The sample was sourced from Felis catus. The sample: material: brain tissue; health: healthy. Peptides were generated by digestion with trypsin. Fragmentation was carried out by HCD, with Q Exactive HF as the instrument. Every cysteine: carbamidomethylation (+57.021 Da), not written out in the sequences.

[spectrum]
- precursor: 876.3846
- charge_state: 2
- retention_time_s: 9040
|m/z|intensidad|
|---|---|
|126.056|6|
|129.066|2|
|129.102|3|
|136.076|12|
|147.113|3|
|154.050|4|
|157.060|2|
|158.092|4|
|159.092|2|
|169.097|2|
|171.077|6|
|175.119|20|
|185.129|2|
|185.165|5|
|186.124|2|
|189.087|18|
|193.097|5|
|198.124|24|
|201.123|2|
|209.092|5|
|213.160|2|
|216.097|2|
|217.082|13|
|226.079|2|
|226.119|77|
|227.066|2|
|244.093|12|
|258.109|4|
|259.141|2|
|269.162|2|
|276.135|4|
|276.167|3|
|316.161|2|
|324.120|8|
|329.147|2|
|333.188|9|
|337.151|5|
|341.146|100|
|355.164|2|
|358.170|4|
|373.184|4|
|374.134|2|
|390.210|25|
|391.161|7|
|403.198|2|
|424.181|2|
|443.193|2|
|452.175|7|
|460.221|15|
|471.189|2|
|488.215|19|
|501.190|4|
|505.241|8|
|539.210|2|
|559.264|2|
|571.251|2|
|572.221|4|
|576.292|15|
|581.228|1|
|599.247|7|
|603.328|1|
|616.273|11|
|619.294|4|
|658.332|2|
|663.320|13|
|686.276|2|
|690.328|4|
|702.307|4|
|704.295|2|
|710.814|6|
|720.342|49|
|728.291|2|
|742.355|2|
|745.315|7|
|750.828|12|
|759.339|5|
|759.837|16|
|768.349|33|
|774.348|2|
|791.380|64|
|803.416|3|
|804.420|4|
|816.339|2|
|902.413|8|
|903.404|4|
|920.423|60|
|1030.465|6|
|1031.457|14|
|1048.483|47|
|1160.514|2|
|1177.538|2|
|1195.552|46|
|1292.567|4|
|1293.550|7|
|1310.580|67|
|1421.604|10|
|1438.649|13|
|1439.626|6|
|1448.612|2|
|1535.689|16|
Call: SEPQDFQEAGSWGGTR
Confidence: 99%
Mods: none; Theoretical neutral mass: 1750.7547 Da; Precursor mass error: -0.0 ppm; Backbone bonds with an ion: 14 of 15; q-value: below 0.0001; Source protein: Microtubule associated protein 1A (MAP1A, A0ABI7Z5R3); Position in protein: 1257-1272; Species: Felis catus; Observed mass: 1750.755 Da; Stretches of unproven order: S1-E2
Identified fragments: 129.066 = internal AG, 158.092 = y1-NH3, 159.092 = imm(W), 175.119 = y1, 189.087 = a2, 198.124 = internal PQ-CO, 216.097 = internal AGS, 217.082 = b2, 226.119 = internal PQ, 244.093 = internal QD, 258.109 = internal QE, 259.141 = y2-NH3, 276.135 = internal FQ, 276.167 = y2, 316.161 = y3-NH3, 329.147 = internal QEA, 333.188 = y3, 337.151 = internal EPQ-H2O, 341.146 = internal PQD, 355.164 = internal EPQ, 373.184 = y4-NH3, 390.210 = y4, 391.161 = internal QDF, 424.181 = b4-H2O, 488.215 = internal PQDF, 539.210 = b5-H2O, 559.264 = y5-NH3, 576.292 = y5, 616.273 = internal PQDFQ, 663.320 = y6, 686.276 = b6-H2O, 704.295 = b6, 710.814 = y13-H2O²⁺, 720.342 = y7, 745.315 = internal PQDFQE, 759.339 = y14-H2O²⁺, 759.837 = y14-NH3²⁺, 768.349 = y14²⁺, 774.348 = y8-NH3, 791.380 = y8, 902.413 = y9-H2O, 903.404 = y9-NH3, 920.423 = y9, 1030.465 = y10-H2O, 1031.457 = y10-NH3, 1048.483 = y10, 1177.538 = y11-H2O, 1195.552 = y11, 1292.567 = y12-H2O, 1293.550 = y12-NH3, 1310.580 = y12, 1421.604 = y13-NH3, 1438.649 = y13, 1535.689 = y14